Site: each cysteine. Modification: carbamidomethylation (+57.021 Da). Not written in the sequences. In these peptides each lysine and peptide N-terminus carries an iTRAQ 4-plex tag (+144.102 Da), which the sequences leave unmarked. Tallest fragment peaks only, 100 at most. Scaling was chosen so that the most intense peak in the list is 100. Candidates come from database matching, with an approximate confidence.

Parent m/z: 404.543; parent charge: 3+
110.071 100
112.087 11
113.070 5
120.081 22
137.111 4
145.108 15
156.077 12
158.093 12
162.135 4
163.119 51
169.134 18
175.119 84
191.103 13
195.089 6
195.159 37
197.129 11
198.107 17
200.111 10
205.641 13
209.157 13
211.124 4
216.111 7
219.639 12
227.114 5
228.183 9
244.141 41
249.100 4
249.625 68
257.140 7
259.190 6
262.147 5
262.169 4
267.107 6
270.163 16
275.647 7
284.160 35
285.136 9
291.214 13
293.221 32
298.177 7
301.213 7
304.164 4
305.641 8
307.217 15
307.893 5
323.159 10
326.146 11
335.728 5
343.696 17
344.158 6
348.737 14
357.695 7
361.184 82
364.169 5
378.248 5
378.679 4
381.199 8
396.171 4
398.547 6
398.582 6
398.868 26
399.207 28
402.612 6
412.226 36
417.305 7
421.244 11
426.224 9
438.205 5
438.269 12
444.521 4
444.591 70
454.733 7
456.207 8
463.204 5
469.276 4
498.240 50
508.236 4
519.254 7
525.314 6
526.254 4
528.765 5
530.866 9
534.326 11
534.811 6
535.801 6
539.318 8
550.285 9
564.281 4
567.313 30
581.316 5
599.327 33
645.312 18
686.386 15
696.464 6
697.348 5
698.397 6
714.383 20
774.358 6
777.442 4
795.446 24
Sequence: RHEFHGER
Confidence: 99%
Other possibilities: -
Modifications: only the fixed ones
Formula: C49[13C]3H78N19[15N]O14
Bonds covered: 7 of 7
Protein: Septin-10 (SEPTIN10, Q9P0V9)
Position in protein: 352-359
Organism: Homo sapiens
Neutral mass: 1210.607 Da
Residues the ladder does not order: none
Fragment assignments: 175.119: y1 | 304.164: y2 | 361.184: y3 | 498.240: y4 | 249.625: y4²⁺ | 645.312: y5 | 323.159: y5²⁺ | 774.358: y6 | 456.207: y7²⁺ | 301.213: b1 | 438.269: b2 | 219.639: b2²⁺ | 567.313: b3 | 284.160: b3²⁺ | 714.383: b4 | 357.695: b4²⁺ | 426.224: b5²⁺ | 454.733: b6²⁺ | 519.254: b7²⁺ | 158.093: y1-NH3 | 344.158: y3-NH3 | 378.679: y6-H2O²⁺ | 421.244: b2-NH3 | 211.124: b2-NH3²⁺ | 550.285: b3-NH3 | 275.647: b3-NH3²⁺ | 697.348: b4-NH3 | 539.318: a3 | 686.386: a4 | 398.547: parent-H2O³⁺ | 398.868: parent-NH3³⁺ | 195.089: internal HG | 249.100: internal HE-H2O | 257.140: internal FH-CO | 267.107: internal HE | 285.136: internal FH | 110.071: immonium H | 112.087: immonium R-NH3 | 120.081: immonium F | 145.108: whole tag

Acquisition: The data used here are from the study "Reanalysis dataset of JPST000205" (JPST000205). Sampled organism(s): Homo sapiens. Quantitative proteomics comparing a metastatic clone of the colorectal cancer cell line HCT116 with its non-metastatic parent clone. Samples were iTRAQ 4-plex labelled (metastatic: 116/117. The sample: strain: HCT116; material: cells; health: colorectal cancer; itraq mix: metastatic clone (116, 117) vs non-metastatic parent clone (114, 115). Enzyme used for proteolysis: trypsin. Acquisition instrument: LTQ Orbitrap Velos.